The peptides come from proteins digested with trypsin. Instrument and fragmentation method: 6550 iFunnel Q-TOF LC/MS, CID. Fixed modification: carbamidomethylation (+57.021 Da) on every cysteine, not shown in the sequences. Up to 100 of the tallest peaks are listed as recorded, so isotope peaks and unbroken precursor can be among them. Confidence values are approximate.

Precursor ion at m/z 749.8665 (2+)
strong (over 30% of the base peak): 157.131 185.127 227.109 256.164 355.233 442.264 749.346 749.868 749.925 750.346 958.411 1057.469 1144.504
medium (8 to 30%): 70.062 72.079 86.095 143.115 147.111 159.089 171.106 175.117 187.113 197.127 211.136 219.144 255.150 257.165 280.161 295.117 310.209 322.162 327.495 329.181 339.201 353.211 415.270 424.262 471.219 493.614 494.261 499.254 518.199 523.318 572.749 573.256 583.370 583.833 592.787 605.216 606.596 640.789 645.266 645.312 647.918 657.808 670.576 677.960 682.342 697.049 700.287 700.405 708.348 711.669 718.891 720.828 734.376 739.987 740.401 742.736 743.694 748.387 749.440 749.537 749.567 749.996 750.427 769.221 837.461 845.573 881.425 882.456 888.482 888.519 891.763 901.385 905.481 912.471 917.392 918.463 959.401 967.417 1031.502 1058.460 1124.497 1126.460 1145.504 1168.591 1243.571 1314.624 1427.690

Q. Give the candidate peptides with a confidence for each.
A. AIAVSVGDWYFDR [99%]

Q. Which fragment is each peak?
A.
175.12: y1
901.39: y6
958.41: y7
1057.47: y8
1144.50: y9
572.75: y9++
1243.57: y10
1314.62: y11
657.81: y11++
1427.69: y12
185.13: b2
256.16: b3
355.23: b4
442.26: b5
424.26: b5-H2O
523.32: b6-H2O
157.13: a2
749.87: prec++
72.08: immonium V
86.10: immonium L/I
159.09: immonium W
257.17: b3 M+1
573.26: y9++ M+1
1145.50: y9 M+1